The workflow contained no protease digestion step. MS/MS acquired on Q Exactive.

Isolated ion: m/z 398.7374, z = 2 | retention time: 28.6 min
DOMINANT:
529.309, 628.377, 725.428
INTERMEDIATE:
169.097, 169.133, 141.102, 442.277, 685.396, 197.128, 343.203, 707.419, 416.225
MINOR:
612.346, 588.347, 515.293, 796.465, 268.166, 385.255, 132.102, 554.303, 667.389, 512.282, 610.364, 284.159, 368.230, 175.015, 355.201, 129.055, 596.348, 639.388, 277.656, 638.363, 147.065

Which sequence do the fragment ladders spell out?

Precursor m/z = 398.7374, charge = 2+, neutral mass = 795.460 Da.

The y-ion series, read from the C-terminus, with a start of 19.018 (water plus a proton):
y1 132.102: +113.084 = L/I
y3 385.255: +253.153 = a gap that fits P + R (order open)
y4 442.277: +57.022 = G
y5 529.309: +87.032 = S
y6 628.377: +99.068 = V
y7 725.428: +97.051 = P
From: last y ion; to: whole peptide (MH+); difference: 71.04 = A

Series: b; read from: N-terminus; start: a proton (1.007):
b2 169.097: +168.090 = a gap that fits A + P (order open)
b3 268.166: +99.069 = V
b4 355.201: +87.035 = S

Combined: APVSG[253.153 Da]L. These steps give only the mass of each gap. Leu and Ile weigh the same, so both are written L.

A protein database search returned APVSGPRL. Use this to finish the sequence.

253.153: PR, 253.154 by calculation
The peptide's calculated mass is 795.460 Da.

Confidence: firm, 99%
Fragment ions: 132.102 -> y1, 385.255 -> y3, 442.277 -> y4, 529.309 -> y5, 628.377 -> y6, 725.428 -> y7, 169.097 -> b2, 268.166 -> b3, 355.201 -> b4, 368.230 -> y3-NH3, 512.282 -> y5-NH3, 610.364 -> y6-H2O, 707.419 -> y7-H2O, 141.102 -> a2, 796.465 -> precursor, 169.133 -> int(PV-CO), 197.128 -> int(PV), 284.159 -> int(PVS)